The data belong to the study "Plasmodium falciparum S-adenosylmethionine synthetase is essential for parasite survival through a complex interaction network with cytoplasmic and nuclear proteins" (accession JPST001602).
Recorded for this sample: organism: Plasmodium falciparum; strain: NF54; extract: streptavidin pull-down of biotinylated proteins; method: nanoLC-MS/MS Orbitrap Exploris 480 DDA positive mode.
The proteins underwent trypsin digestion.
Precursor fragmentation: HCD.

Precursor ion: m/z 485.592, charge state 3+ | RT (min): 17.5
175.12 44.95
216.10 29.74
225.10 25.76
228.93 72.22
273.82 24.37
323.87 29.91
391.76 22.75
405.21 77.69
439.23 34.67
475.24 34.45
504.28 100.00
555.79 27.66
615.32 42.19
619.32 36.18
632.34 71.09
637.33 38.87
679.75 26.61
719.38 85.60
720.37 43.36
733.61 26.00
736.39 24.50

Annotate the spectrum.
y1 +R at 175.12, y3 +TE at 405.21, y4 +V at 504.28, y5 +Q at 632.34, y6 +S at 719.38, b4 at 439.23, b6 +PT at 637.33, b7 +V at 736.39, b6-H2O at 619.32, internal SQ at 216.10, internal HS at 225.10

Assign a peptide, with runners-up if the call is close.
ITHSPTVSQVTER 99%

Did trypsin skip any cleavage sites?
No site was missed.

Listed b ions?
b4, b6 and b7.